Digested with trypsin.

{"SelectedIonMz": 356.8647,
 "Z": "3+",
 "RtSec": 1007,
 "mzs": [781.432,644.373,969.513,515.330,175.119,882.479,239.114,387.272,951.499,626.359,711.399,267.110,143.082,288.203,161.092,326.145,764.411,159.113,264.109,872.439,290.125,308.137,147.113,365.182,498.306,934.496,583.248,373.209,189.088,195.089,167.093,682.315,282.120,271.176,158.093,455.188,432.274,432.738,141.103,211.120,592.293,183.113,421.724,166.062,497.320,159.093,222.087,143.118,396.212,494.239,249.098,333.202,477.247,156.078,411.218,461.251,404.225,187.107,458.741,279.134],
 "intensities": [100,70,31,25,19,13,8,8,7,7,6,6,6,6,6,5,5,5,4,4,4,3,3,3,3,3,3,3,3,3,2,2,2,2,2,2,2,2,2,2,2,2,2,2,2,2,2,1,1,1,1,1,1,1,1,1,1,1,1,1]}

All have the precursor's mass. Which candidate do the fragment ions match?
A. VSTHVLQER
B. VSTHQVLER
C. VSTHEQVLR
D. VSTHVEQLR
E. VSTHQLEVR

VSTHEQVLR, listed as C. Ion matches (b and y): 6 for A, 6 for B, 10 for C, 7 for D and 6 for E.

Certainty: near certain
Interpreted peaks:
781.432: y6
644.373: y5
969.513: y8
515.330: y4
175.119: y1
882.479: y7
239.114: internal TH
387.272: y3
951.499: y8-H2O
626.359: y5-H2O
267.110: internal HE
288.203: y2
161.092: internal ST-CO
326.145: internal STH
764.411: y6-NH3
159.113: a2
308.137: internal STH-H2O
498.306: y4-NH3
189.088: internal ST
682.315: b6
271.176: y2-NH3
158.093: y1-NH3
455.188: internal STHE
432.738: y7-H2O^2
211.120: internal TH-CO
497.320: y4-H2O
494.239: internal HEQV
249.098: internal HE-H2O
187.107: b2